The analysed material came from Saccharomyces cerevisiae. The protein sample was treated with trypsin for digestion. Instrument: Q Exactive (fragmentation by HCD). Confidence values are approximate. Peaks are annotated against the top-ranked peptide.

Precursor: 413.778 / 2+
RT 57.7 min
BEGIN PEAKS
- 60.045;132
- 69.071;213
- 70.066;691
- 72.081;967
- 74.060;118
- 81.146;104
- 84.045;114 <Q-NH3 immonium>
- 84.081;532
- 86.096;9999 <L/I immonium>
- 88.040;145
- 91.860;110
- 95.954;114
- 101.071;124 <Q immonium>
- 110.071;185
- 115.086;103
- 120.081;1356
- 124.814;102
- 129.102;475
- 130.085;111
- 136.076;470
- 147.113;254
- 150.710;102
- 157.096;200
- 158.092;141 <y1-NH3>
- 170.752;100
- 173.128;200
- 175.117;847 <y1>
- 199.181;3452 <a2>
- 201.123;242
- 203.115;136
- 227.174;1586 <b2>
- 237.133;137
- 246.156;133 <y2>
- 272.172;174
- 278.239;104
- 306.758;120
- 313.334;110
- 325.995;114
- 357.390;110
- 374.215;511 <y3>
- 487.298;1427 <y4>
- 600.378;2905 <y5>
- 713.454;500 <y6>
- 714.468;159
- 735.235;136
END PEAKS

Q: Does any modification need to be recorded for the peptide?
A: No, there is none to report.

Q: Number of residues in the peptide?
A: Length: 7 residues.

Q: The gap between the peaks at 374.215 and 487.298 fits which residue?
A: The two peaks differ by 113.083; this matches leucine or isoleucine (L/I), residue mass 113.084.

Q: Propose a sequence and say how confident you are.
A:
  ILIIQAR: near certain, 99%

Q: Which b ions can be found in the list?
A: b2.

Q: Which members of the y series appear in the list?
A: y1, y2, y3, y4, y5 and y6.

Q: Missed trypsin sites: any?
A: Count: 0.

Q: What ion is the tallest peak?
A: The ion L/I immonium gives the peak at m/z 86.096; it corresponds to the immonium ion of leucine or isoleucine.